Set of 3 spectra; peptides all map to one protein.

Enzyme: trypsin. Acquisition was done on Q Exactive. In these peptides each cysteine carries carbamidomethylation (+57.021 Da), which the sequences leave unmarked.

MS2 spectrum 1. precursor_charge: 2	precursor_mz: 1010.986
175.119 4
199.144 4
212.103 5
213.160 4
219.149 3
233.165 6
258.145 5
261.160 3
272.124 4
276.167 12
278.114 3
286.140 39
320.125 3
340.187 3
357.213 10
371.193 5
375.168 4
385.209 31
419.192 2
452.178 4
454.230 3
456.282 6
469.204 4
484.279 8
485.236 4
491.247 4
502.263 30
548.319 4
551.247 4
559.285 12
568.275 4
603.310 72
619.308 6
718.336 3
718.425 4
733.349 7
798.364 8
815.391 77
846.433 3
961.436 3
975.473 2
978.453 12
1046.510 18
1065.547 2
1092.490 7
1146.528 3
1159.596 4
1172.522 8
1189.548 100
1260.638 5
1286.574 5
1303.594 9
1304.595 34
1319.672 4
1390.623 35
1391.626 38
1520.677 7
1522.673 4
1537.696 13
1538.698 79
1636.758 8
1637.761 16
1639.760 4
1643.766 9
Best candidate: GDIVVFSNPNYPDTPETR
Confidence in the match: 99%
Peak assignments:
175.12,y1
276.17,y2
502.26,y4
603.31,y5
718.34,y6
815.39,y7
978.45,y8
1092.49,y9
1189.55,y10
1303.59,y11
1390.62,y12
1537.70,y13
1636.76,y14
286.14,b3
385.21,b4
484.28,b5
485.24,y4-NH3
798.36,y7-NH3
961.44,y8-NH3
1172.52,y10-NH3
1286.57,y11-NH3
1520.68,y13-NH3
258.15,a3
357.21,a4
456.28,a5
199.14,int. VV
212.10,int. NP
213.16,int. IV
278.11,int. NY
375.17,int. PNY
1391.63,y12 13C

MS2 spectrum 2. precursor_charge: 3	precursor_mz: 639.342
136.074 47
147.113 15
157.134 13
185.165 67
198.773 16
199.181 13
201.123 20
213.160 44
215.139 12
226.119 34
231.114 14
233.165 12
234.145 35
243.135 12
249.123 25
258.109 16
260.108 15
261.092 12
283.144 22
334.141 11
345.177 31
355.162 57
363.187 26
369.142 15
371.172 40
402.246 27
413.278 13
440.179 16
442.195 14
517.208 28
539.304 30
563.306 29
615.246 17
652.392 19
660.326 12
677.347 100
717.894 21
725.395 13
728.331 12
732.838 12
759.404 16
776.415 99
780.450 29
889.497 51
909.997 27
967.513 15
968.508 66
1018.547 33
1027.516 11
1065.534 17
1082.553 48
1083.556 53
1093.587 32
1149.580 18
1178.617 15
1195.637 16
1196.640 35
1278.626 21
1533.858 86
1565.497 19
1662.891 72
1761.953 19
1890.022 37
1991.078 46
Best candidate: IVLSPQEMELVNSIESK
Confidence in the match: 99%
Peak assignments:
147.11,y1
234.15,y2
363.19,y3
563.31,y5
677.35,y6
776.42,y7
889.50,y8
1018.55,y9
1149.58,y10
1278.63,y11
213.16,b2
413.28,b4
1027.52,b9
345.18,y3-H2O
660.33,y6-NH3
185.17,a2
355.16,int. PQE
442.20,int. SPQE
615.25,int. PQEME
728.33,int. PQEMEL
Likely also present: EFGMAAIINGMQLHGGLR/3 at m/z 638.99, with b3 334.14, y4 402.25, y5 539.30, y6 652.39, y7 780.45, y9 968.51, y10 1082.55, y11 1195.64

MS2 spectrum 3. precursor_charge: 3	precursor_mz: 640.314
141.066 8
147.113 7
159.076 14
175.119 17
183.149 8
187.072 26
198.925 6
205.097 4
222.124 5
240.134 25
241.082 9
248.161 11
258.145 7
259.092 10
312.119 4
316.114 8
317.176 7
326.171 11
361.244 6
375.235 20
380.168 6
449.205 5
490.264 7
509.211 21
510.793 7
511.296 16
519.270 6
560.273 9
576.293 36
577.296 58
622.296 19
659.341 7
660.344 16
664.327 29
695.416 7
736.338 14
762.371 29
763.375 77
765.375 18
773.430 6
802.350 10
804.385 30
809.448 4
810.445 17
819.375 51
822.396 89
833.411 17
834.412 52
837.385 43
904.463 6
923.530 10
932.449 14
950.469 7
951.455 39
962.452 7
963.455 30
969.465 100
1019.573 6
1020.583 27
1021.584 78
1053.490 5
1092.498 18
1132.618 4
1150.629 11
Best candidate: NQHEINTLFGTSSDISR
Confidence in the match: 99%
Peak assignments:
175.12,y1
375.24,y3
490.26,y4
577.30,y5
664.33,y6
765.38,y7
822.40,y8
969.47,y9
380.17,b3
509.21,b4
622.30,b5
736.34,b6
837.39,b7
950.47,b8
560.27,y5-NH3
804.39,y8-H2O
951.46,y9-H2O
819.38,b7-H2O
141.07,int. GT-H2O
159.08,int. GT
205.10,int. FG
Likely also present: GEEEAWGNMVR/2 at m/z 639.28, with b2 187.07, b3 316.11, y4 519.27, y5 576.29, y6 762.37, y7 833.41, y8 962.45

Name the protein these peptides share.
Signal peptidase I (lepB, A0A0B7GS14, Treponema phagedenis).

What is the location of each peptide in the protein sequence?
GDIVVFSNPNYPDTPETR (206-223), IVLSPQEMELVNSIESK (313-329), NQHEINTLFGTSSDISR (368-384).

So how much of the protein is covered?
Together they cover 52 out of 562 residues (9%).